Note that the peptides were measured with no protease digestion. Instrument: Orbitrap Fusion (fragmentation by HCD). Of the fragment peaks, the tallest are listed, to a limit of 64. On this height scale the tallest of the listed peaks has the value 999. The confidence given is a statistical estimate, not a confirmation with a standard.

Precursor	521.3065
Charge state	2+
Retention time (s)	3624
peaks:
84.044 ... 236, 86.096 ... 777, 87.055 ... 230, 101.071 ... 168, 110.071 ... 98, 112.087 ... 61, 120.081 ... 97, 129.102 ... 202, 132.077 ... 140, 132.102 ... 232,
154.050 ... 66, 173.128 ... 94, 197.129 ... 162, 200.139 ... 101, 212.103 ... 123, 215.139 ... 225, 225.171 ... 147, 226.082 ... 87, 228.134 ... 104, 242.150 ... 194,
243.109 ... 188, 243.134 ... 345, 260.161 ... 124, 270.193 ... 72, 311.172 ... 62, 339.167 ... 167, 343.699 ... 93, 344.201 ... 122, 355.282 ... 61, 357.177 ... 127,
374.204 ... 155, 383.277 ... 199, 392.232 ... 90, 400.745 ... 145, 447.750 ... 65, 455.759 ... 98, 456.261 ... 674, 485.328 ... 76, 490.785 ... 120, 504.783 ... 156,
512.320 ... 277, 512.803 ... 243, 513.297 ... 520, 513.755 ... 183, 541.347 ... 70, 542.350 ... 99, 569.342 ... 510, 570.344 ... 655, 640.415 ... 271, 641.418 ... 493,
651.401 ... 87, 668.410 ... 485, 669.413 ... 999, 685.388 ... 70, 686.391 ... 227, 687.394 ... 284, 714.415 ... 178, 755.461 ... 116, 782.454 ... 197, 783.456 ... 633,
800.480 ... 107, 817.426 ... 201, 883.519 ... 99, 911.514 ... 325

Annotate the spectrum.
L/I immonium 86.10, b5+ 569.34, b6+ 668.41, y2-NH3+ 243.13, b4+ 512.32, a6+ 640.42, E-H2O immonium 84.04, y1+ 132.10, N immonium 87.06, b3+ 383.28, b7+ 782.45, y2-H2O+ 242.15, Q immonium 101.07, y3+ 374.20, y3-NH3+ 357.18, y2+ 260.16, b8++ 455.76, b2+ 270.19, a5+ 541.35, a3+ 355.28, R-NH3 immonium 112.09

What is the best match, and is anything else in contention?
RLLEGVNQL [0.99]